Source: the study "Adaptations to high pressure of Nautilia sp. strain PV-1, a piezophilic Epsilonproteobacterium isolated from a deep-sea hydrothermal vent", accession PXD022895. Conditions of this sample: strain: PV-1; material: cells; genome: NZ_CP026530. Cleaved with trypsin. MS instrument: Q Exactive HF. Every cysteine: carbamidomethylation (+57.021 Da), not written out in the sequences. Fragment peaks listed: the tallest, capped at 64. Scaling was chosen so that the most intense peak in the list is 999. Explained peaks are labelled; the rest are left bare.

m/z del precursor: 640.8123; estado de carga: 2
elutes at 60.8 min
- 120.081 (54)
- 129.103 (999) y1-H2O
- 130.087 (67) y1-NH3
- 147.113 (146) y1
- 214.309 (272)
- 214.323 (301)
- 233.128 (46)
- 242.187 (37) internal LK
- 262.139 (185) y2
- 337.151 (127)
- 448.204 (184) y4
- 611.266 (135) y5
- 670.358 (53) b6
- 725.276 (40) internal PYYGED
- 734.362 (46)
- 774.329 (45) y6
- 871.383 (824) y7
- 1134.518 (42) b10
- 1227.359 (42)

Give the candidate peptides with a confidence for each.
{"[Gln->pyro-Glu]-QGLKPYYGEDK": 0.99}

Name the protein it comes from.
Glutamate synthase [NADPH] small chain (NAMH_1054, B9L9Z5, Nautilia profundicola), residues 141 to 151.

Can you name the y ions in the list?
y1, y2, y4, y5, y6 and y7.

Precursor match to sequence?
Theoretical m/z 640.8115; mass error +1.2 ppm.